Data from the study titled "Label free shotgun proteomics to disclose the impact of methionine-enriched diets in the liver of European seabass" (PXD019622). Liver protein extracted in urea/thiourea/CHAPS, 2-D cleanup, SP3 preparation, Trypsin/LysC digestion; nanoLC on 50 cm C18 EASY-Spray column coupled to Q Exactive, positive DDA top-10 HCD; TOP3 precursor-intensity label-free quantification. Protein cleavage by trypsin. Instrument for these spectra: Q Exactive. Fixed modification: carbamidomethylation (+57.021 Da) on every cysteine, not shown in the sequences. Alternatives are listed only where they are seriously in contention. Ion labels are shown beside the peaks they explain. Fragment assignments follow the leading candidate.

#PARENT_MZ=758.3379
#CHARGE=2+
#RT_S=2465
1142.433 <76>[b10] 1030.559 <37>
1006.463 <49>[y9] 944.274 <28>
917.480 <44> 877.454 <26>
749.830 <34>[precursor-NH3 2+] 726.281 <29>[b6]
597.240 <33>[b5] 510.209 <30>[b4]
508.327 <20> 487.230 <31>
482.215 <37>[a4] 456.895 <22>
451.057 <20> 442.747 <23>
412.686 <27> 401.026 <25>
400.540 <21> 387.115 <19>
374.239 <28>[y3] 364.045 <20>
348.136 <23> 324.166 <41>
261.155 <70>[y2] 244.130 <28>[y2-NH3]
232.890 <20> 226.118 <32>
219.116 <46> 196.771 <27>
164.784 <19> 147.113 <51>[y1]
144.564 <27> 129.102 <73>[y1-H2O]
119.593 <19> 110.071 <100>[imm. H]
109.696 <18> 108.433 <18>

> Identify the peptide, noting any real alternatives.
(-17.03)-QNFHSETEADINK (very strong)

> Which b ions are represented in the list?
b4, b5, b6 and b10.

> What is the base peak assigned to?
At m/z 110.071: imm. H, corresponding to the immonium ion of histidine.